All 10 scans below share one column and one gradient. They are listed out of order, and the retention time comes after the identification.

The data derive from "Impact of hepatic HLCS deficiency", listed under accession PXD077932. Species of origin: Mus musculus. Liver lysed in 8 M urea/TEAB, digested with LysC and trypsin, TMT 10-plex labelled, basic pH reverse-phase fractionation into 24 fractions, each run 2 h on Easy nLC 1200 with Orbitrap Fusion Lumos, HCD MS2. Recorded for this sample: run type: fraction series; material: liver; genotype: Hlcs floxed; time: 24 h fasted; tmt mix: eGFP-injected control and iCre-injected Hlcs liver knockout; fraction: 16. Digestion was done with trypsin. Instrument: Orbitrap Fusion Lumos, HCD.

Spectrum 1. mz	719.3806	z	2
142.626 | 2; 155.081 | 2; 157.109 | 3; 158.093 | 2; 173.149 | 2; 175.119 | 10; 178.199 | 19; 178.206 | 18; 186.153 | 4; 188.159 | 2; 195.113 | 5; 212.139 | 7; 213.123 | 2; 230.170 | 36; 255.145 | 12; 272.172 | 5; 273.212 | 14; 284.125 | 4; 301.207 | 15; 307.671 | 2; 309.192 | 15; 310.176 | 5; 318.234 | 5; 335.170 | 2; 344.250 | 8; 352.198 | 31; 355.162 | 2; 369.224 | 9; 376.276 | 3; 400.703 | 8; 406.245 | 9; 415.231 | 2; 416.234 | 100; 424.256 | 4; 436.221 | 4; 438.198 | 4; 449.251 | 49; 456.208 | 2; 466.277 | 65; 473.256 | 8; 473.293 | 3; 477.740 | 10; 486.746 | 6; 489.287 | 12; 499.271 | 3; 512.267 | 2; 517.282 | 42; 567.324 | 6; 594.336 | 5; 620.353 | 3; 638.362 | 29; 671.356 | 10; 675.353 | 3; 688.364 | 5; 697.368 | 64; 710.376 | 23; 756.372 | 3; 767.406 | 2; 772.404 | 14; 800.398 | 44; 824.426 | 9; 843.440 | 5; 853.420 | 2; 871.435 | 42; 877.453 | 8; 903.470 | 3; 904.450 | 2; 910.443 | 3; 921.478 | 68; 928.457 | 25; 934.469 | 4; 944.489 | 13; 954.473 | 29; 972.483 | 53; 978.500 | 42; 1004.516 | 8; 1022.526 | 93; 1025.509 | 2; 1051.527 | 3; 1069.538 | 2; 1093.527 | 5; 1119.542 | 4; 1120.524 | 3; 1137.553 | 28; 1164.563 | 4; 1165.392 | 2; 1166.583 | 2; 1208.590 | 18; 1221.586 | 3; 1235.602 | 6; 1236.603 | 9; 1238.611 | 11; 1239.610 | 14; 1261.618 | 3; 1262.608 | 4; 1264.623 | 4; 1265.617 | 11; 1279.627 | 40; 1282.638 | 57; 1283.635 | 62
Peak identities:
175.119  y(1)
272.172  y(2)
369.224  y(3)
466.277  y(4)
567.324  y(5)
638.362  y(6)
767.406  y(7)
824.426  y(8)
921.478  y(9)
1022.526  y(10)
1137.553  y(11)
301.207  b(1)
416.234  b(2)
517.282  b(3)
671.356  b(5)
800.398  b(6)
871.435  b(7)
972.483  b(8)
1069.538  b(9)
1166.583  b(10)
157.109  y(1)-18
158.093  y(1)-17
255.145  y(2)-17
352.198  y(3)-17
449.251  y(4)-17
620.353  y(6)-18
903.470  y(9)-18
904.450  y(9)-17
1004.516  y(10)-18
1119.542  y(11)-18
1120.524  y(11)-17
499.271  b(3)-18
853.420  b(7)-18
954.473  b(8)-18
1051.527  b(9)-18
273.212  a(1)
489.287  a(3)
772.404  a(6)
843.440  a(7)
944.489  a(8)
710.376  parent-18^2
155.081  internal PG
195.113  internal PP
284.125  internal PGE
355.162  internal PGEA
456.208  internal PGEAT
230.170  tag ion
ID: [TMT6plex]-ADTPGEATPPPR [99%]
RT (min): 24.2

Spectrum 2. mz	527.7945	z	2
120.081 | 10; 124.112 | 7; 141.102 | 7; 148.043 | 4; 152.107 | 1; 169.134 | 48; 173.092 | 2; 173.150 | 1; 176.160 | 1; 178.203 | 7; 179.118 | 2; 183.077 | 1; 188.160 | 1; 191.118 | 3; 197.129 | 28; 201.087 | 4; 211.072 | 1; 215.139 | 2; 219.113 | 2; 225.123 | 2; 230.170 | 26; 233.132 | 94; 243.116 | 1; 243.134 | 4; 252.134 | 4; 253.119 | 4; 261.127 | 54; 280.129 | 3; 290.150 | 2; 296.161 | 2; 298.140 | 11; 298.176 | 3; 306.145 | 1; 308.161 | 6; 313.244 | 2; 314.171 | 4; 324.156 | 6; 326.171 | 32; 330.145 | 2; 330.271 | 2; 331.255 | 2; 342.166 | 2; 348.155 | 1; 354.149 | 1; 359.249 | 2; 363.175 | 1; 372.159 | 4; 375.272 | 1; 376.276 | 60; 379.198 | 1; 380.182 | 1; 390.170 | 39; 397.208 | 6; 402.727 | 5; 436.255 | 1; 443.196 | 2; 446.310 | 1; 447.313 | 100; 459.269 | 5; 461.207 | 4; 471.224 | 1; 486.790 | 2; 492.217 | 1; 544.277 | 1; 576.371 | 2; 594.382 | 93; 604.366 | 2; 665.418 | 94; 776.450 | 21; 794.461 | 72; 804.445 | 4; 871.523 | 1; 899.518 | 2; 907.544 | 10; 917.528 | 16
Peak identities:
376.276  y(1)
447.313  y(2)
594.382  y(3)
665.418  y(4)
794.461  y(5)
907.544  y(6)
261.127  b(2)
390.170  b(3)
461.207  b(4)
359.249  y(1)-17
576.371  y(3)-18
776.450  y(5)-18
197.129  b(2)-64
243.116  b(2)-18
326.171  b(3)-64
372.159  b(3)-18
397.208  b(4)-64
443.196  b(4)-18
544.277  b(5)-64
233.132  a(2)
173.092  internal EA-28
183.077  internal EA-18
191.118  internal AF-28
201.087  internal EA
215.139  internal LE-28
219.113  internal AF
225.123  internal LE-18
243.134  internal LE
290.150  internal AFA
296.161  internal LEA-18
314.171  internal LEA
330.145  internal EAF-18
348.155  internal EAF
120.081  immonium F
230.170  tag ion
ID: M[Oxidation]LEAFAK[TMT6plex] [99%]
RT (min): 41.9

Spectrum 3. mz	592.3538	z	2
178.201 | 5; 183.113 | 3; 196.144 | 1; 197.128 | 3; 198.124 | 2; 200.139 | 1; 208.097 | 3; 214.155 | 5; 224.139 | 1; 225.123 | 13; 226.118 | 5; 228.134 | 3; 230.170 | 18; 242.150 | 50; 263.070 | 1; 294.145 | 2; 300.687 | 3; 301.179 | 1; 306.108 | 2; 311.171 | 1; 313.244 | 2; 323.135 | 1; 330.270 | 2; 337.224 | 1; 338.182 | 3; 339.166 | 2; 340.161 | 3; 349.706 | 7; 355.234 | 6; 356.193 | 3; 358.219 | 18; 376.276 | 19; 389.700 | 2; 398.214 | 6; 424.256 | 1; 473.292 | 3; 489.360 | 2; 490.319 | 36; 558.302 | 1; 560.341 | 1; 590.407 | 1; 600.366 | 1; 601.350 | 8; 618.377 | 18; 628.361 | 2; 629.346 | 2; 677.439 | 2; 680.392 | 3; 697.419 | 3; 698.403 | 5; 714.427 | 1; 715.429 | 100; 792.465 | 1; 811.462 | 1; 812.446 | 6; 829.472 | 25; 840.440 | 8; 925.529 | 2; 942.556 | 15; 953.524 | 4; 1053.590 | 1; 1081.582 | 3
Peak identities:
376.276  y(1)
490.319  y(2)
618.377  y(3)
715.429  y(4)
358.219  y(4)^2
829.472  y(5)
942.556  y(6)
242.150  b(2)
355.234  b(3)
473.292  y(2)-17
600.366  y(3)-18
601.350  y(3)-17
697.419  y(4)-18
698.403  y(4)-17
349.706  y(4)-17^2
812.446  y(5)-17
925.529  y(6)-17
1053.590  y(7)-17
224.139  b(2)-18
225.123  b(2)-17
337.224  b(3)-18
214.155  a(2)
198.124  internal PQ-28
200.139  internal IN-28
226.118  internal PQ
228.134  internal IN
340.161  internal NPQ
356.193  internal QIN
230.170  tag ion
ID: IQINPQNK[TMT6plex] [99%]
RT (min): 30.4

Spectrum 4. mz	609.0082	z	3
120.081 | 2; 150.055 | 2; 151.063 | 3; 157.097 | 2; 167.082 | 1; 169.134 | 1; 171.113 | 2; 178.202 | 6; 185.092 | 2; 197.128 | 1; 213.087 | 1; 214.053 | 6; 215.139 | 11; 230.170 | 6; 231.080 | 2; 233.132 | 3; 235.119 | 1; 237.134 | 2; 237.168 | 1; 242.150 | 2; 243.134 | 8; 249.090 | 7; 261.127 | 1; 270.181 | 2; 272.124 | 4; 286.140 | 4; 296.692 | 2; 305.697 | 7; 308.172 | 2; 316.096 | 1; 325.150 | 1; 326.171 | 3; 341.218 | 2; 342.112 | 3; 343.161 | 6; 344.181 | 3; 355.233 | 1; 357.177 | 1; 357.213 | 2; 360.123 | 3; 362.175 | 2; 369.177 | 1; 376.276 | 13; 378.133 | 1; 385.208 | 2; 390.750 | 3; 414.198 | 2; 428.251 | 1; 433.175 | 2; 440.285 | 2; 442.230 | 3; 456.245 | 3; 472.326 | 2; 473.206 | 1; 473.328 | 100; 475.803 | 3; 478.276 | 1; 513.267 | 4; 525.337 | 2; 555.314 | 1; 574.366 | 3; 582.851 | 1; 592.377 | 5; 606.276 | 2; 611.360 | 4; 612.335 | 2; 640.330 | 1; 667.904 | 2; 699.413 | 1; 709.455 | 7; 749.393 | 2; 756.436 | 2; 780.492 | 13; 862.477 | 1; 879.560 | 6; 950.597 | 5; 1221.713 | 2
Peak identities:
376.276  y(1)
473.328  y(2)
237.168  y(2)^2
305.697  y(3)^2
709.455  y(4)
355.233  y(4)^2
780.492  y(5)
390.750  y(5)^2
879.560  y(6)
440.285  y(6)^2
950.597  y(7)
475.803  y(7)^2
525.337  y(8)^2
582.851  y(9)^2
1221.713  y(10)
611.360  y(10)^2
667.904  y(11)^2
243.134  b(2)
344.181  b(3)
592.377  y(3)-18
326.171  b(3)-18
473.206  b(4)-18
215.139  a(2)
171.113  internal LG
231.080  internal TM[Oxidation]-18
233.132  internal M[Oxidation]L-28
235.119  internal HP
237.134  internal VH
242.150  internal AVA
249.090  internal TM[Oxidation]
261.127  internal M[Oxidation]L
270.181  internal VAV
272.124  internal GDV
286.140  internal LGD
308.172  internal AVH
341.218  internal VAVA
343.161  internal GDVA
360.123  internal ETM[Oxidation]-18
362.175  internal TM[Oxidation]L
378.133  internal ETM[Oxidation]
385.208  internal LGDV
433.175  internal M[Oxidation]LGD
230.170  tag ion
ID: IETM[Oxidation]LGDVAVAVHPK[TMT6plex] [99%]
RT (min): 52.9

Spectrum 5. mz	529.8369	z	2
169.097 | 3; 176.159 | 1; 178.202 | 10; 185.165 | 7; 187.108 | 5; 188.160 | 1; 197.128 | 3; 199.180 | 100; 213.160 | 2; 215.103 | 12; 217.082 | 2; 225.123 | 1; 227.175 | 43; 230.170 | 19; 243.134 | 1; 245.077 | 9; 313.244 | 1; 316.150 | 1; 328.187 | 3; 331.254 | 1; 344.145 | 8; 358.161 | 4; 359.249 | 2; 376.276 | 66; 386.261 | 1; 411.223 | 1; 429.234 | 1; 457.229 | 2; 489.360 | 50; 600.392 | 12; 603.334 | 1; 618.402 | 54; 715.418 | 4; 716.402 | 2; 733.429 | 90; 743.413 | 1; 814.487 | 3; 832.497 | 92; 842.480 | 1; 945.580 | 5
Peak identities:
376.276  y(1)
489.360  y(2)
618.402  y(3)
733.429  y(4)
832.497  y(5)
945.580  y(6)
227.175  b(2)
359.249  y(1)-17
600.392  y(3)-18
715.418  y(4)-18
716.402  y(4)-17
814.487  y(5)-18
199.180  a(2)
185.165  internal IV-28
187.108  internal VD-28
213.160  internal IV
215.103  internal VD
217.082  internal DE-28
225.123  internal EL-18
243.134  internal EL
245.077  internal DE
328.187  internal IVD
344.145  internal VDE
358.161  internal DEL
457.229  internal IVDE
230.170  tag ion
ID: IIVDELK[TMT6plex] [99%]
RT (min): 51.2

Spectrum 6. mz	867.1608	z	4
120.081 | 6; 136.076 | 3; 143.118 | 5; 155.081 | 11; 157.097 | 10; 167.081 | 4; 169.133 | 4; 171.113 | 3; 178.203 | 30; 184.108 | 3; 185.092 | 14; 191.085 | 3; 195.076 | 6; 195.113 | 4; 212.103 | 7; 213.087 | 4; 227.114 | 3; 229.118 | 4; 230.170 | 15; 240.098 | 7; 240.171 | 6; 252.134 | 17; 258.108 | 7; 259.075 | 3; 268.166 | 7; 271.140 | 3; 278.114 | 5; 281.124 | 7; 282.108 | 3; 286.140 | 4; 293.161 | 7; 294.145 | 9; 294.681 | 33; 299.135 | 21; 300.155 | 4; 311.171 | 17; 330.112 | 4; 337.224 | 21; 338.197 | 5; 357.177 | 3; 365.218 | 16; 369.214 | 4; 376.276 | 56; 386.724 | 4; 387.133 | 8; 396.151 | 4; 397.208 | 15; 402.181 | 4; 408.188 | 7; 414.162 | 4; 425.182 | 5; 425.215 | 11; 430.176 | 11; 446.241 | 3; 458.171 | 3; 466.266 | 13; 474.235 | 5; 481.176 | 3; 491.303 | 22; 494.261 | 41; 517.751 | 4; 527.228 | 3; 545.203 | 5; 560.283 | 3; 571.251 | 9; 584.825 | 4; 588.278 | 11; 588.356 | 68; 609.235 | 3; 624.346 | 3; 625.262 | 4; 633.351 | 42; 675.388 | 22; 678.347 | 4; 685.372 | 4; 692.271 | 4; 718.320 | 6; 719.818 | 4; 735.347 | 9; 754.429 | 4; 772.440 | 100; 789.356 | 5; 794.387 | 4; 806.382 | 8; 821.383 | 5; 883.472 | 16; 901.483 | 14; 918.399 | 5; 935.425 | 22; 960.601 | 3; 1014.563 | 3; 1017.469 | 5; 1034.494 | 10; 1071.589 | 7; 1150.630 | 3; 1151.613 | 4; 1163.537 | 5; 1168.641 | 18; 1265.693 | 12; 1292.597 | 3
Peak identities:
376.276  y(1)
491.303  y(2)
588.356  y(3)
294.681  y(3)^2
675.388  y(4)
338.197  y(4)^2
772.440  y(5)
386.724  y(5)^2
901.483  y(6)
1014.563  y(7)
1071.589  y(8)
1168.641  y(9)
584.825  y(9)^2
1265.693  y(10)
633.351  y(10)^2
212.103  b(2)
311.171  b(3)
425.215  b(4)
588.278  b(5)
735.347  b(6)
806.382  b(7)
935.425  b(8)
1034.494  b(9)
1163.537  b(10)
754.429  y(5)-18
883.472  y(6)-18
1150.630  y(9)-18
1151.613  y(9)-17
624.346  y(10)-18^2
195.076  b(2)-17
293.161  b(3)-18
294.145  b(3)-17
408.188  b(4)-17
571.251  b(5)-17
718.320  b(6)-17
789.356  b(7)-17
918.399  b(8)-17
1017.469  b(9)-17
184.108  a(2)
560.283  a(5)
143.118  internal GI-28
155.081  internal PG
157.097  internal PS-28
167.081  internal PS-18
171.113  internal GI
185.092  internal PS
195.113  internal PP
213.087  internal DP
229.118  internal EV
240.098  internal EQ-18
252.134  internal PPG
258.108  internal EQ
268.166  internal PGI
278.114  internal NY
281.124  internal PSN-18
299.135  internal PSN
300.155  internal AEV
357.177  internal VEQ
365.218  internal PPGI
397.208  internal PGIE
414.162  internal DPSN
425.182  internal NYF
430.176  internal PSNM
474.235  internal PVNY
481.176  internal M[Oxidation]AFD
494.261  internal PPGIE
527.228  internal PSNMP
120.081  immonium F
136.076  immonium Y
230.170  tag ion
ID: NPVNYFAEVEQM[Oxidation]AFDPSNMPPGIEPSPDK[TMT6plex] [90%]; or NPVNYFAEVEQMAFDPSNM[Oxidation]PPGIEPSPDK[TMT6plex] [5%]
Localization is not certain.
RT (min): 73.7

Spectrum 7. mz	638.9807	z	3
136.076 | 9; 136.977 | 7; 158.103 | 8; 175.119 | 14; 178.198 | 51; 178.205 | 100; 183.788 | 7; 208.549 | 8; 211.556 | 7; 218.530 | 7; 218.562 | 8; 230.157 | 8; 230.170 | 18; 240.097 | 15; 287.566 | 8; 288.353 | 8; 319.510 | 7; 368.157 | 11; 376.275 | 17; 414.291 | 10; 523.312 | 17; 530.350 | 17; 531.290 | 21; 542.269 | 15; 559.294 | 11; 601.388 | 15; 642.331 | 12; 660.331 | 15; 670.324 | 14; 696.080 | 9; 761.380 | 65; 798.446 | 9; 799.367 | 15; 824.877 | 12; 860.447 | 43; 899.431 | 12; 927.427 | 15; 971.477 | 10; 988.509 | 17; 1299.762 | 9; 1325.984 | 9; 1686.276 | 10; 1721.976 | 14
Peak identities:
175.119  y(1)
531.290  y(4)
660.331  y(5)
761.380  y(6)
860.447  y(7)
988.509  y(8)
542.269  b(4)
670.324  b(5)
799.367  b(6)
927.427  b(7)
971.477  y(8)-17
642.331  a(5)
899.431  a(7)
ID: ERQQQEQQVTEENLR [99%]
RT (min): 21.1

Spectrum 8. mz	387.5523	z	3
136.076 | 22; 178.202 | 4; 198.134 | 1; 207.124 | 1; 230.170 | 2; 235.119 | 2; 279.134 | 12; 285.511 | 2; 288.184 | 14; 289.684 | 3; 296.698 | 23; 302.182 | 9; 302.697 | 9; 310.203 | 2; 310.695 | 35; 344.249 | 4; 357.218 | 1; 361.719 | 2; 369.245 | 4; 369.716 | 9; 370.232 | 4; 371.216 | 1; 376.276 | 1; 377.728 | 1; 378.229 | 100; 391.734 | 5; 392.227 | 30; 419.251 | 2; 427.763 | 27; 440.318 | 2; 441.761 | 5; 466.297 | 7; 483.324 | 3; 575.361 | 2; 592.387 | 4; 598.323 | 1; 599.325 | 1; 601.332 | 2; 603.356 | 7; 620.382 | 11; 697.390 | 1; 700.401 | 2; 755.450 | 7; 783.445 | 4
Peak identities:
279.134  y(2)
483.324  b(2)
620.382  b(3)
310.695  b(3)^2
783.445  b(4)
392.227  b(4)^2
441.761  b(5)^2
466.297  b(2)-17
603.356  b(3)-17
302.182  b(3)-17^2
592.387  a(3)
755.450  a(4)
136.076  immonium Y
230.170  tag ion
ID: [TMT6plex]-RPHYVPY [85%]
RT (min): 32.6

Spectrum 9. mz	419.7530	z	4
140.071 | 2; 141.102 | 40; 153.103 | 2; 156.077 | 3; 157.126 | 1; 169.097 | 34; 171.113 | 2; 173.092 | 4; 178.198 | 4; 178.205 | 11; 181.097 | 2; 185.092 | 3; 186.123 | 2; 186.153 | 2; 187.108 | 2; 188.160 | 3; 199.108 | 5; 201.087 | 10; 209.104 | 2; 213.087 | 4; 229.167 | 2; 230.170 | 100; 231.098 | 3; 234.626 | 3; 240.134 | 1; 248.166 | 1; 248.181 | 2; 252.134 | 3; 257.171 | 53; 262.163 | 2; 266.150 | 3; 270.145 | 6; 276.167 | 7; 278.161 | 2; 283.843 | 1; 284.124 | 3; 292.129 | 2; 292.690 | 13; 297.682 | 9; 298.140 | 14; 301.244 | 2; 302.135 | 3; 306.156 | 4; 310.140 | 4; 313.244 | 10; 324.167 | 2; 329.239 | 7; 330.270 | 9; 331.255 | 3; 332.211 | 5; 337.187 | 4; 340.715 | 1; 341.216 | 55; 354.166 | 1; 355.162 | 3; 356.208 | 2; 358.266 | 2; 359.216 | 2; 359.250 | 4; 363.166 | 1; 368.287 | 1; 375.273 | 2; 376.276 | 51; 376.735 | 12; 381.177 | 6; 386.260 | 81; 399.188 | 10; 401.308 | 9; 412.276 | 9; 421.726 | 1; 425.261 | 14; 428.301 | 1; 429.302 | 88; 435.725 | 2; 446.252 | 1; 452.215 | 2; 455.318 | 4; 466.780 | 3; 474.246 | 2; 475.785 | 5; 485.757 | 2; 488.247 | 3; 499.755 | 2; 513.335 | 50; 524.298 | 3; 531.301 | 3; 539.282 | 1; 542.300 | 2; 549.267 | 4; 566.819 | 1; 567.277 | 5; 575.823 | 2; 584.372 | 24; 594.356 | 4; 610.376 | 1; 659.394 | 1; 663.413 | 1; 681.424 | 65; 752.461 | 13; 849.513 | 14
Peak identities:
376.276  y(1)
513.335  y(2)
257.171  y(2)^2
584.372  y(3)
292.690  y(3)^2
681.424  y(4)
341.216  y(4)^2
752.461  y(5)
376.735  y(5)^2
849.513  y(6)
425.261  y(6)^2
283.843  y(6)^3
475.785  y(7)^2
575.823  y(9)^2
429.302  b(2)
358.266  y(1)-18
359.250  y(1)-17
663.413  y(4)-18
466.780  y(7)-18^2
531.301  y(8)-18^2
566.819  y(9)-18^2
412.276  b(2)-17
401.308  a(2)
141.102  internal PA-28
169.097  internal PA
171.113  internal TP-28
173.092  internal AE-28
181.097  internal TP-18
199.108  internal TP
201.087  internal AE
209.104  internal AH
213.087  internal ET-18
231.098  internal ET
240.134  internal APA
252.134  internal TPA-18
266.150  internal PAP
270.145  internal TPA
284.124  internal AET-18
298.140  internal PAE
302.135  internal AET
306.156  internal PAH
337.187  internal PAPA
399.188  internal PAET
455.318  internal K[TMT6plex]P
474.246  internal PAPAH
567.277  internal PAETPA
230.170  tag ion
ID: AK[TMT6plex]PAETPAPAHK[TMT6plex] [99%]
RT (min): 20.3

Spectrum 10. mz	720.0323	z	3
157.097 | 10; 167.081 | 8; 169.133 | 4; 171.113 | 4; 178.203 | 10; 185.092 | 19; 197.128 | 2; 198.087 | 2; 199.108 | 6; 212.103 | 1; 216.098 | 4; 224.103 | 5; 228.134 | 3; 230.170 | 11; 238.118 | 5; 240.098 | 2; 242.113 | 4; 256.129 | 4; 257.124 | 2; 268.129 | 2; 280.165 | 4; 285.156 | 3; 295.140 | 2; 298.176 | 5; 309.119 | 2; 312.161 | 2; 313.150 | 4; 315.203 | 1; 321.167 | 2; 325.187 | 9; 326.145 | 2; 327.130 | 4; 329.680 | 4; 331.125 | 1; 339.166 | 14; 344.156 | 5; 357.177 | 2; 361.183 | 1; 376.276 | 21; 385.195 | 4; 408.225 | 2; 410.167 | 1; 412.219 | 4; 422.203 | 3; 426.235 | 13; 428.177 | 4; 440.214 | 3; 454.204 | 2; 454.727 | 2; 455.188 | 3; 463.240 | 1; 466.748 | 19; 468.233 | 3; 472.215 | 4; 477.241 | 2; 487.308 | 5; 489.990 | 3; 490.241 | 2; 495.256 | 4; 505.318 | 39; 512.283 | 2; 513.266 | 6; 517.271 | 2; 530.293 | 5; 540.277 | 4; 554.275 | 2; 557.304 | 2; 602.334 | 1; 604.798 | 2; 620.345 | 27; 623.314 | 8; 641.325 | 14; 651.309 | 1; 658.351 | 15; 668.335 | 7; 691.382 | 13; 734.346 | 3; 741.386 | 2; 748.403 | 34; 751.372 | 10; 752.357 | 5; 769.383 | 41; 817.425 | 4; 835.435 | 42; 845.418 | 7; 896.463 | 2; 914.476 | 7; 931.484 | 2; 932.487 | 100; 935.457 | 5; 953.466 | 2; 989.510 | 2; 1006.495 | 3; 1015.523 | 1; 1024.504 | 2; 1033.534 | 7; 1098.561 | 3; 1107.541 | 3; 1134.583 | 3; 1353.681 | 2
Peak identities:
376.276  y(1)
505.318  y(2)
620.345  y(3)
691.382  y(4)
748.403  y(5)
835.435  y(6)
932.487  y(7)
466.748  y(7)^2
1033.534  y(8)
517.271  y(8)^2
1134.583  y(9)
199.108  b(2)
298.176  b(3)
426.235  b(4)
513.266  b(5)
641.325  b(6)
769.383  b(7)
953.466  b(9)
1024.504  b(10)
487.308  y(2)-18
602.334  y(3)-18
817.425  y(6)-18
914.476  y(7)-18
1015.523  y(8)-18
280.165  b(3)-18
408.225  b(4)-18
495.256  b(5)-18
623.314  b(6)-18
751.372  b(7)-18
752.357  b(7)-17
935.457  b(9)-18
1006.495  b(10)-18
1107.541  b(11)-18
171.113  a(2)
741.386  a(7)
157.097  internal PS-28
167.081  internal PS-18
169.133  internal PV-28
185.092  internal PS
197.128  internal PV
198.087  internal QS-18
216.098  internal QS
224.103  internal PSG-18
228.134  internal VQ
238.118  internal PSA-18
242.113  internal PSG
256.129  internal PSA
257.124  internal QQ
295.140  internal QPS-18
313.150  internal QPS
325.187  internal PVQ
326.145  internal QSQ-18
331.125  internal SGAD
344.156  internal QSQ
357.177  internal PSAT
412.219  internal PVQS
428.177  internal PSGAD
472.215  internal QSQQ
540.277  internal PVQSQ
668.335  internal PVQSQQ
230.170  tag ion
ID: TPVQSQQPSATTPSGADEK[TMT6plex] [99%]
RT (min): 27.0